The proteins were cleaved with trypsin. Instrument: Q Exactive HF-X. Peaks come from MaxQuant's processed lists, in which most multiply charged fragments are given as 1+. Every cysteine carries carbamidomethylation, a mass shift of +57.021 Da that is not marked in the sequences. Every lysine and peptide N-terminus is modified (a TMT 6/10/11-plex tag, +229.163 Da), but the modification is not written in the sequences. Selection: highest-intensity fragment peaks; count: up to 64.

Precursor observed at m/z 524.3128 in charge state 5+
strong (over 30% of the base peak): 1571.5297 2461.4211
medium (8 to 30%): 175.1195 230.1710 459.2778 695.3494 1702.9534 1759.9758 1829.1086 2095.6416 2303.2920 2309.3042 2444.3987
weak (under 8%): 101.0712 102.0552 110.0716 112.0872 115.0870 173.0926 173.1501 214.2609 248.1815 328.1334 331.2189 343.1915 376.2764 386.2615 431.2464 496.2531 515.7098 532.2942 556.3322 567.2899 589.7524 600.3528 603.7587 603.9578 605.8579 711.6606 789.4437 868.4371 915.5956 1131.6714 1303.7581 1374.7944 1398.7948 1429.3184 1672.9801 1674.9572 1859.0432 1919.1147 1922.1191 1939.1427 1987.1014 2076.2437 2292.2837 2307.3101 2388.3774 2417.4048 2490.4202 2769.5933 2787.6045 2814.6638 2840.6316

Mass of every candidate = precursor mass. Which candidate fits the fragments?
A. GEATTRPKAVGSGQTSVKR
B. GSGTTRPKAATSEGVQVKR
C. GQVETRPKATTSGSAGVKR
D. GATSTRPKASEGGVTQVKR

Option B.

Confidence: 99%
Labelled peaks: Q immonium = 101.0712, E immonium = 102.0552, R-NH3 immonium = 112.0872, y1 = 175.1195, cleaved tag = 230.1710, b3 = 431.2464, b4 = 532.2942, b6 = 789.4437, y6 = 915.5956, y8 = 1131.6714, y10 = 1303.7581, y11 = 1374.7944, a13 = 1674.9572, b13 = 1702.9534, b14 = 1759.9758, y13 = 1829.1086, b15 = 1859.0432, b16 = 1987.1014